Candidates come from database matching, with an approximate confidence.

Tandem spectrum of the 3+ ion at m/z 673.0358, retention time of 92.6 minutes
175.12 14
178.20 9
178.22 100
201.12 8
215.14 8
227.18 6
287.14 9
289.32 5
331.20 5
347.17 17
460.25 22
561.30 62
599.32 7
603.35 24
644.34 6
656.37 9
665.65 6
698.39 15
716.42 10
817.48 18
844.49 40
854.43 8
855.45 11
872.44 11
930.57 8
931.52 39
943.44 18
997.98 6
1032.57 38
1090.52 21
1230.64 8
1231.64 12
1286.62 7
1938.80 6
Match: AGK[GG]DLVSSLTSGLLTIGDR (0.99)
Mods: a diglycine remnant of ubiquitin on K3
Chemical formula: C85H149N25O31
Monoisotopic mass: 2016.0851 Da
Matched intensity: 52%
Backbone bonds with an ion: 11 of 18
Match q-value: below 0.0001
Species: Homo sapiens
Measured neutral mass: 2016.086 Da
Order taken from the database: A1-L5, G17-D18
Peak assignments:
175.12 14 y1
178.20 9 ?
178.22 100 ?
201.12 8 internal-SL
215.14 8 internal-LT
227.18 6 internal-LL
287.14 9 ?
289.32 5 ?
331.20 5 ?
347.17 17 y3
460.25 22 y4
561.30 62 y5
599.32 7 b5
603.35 24 ?
644.34 6 ?
656.37 9 y6-H2O
665.65 6 ?
698.39 15 b6
716.42 10 ?
817.48 18 ?
844.49 40 y8
854.43 8 b8-H2O
855.45 11 ?
872.44 11 b8
930.57 8 ?
931.52 39 y9
943.44 18 ?
997.98 6 ?
1032.57 38 y10
1090.52 21 ?
1230.64 8 b12
1231.64 12 ?
1286.62 7 ?
1938.80 6 ?
Likely interfering peptide: APFAAHGYGAFLTLSILDR (3+), giving 603.35 [y5]; 817.48 [y7]; 943.44 [b10]; 1090.52 [b11]

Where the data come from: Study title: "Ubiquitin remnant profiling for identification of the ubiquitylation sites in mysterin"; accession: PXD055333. Source organism: Homo sapiens. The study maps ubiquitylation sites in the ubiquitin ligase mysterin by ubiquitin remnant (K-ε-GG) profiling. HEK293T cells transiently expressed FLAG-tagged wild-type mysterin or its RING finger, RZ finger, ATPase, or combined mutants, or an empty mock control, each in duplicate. Proteolysis was carried out with trypsin. Mass spectrometer: Orbitrap Fusion Lumos. Fragmentation method: HCD.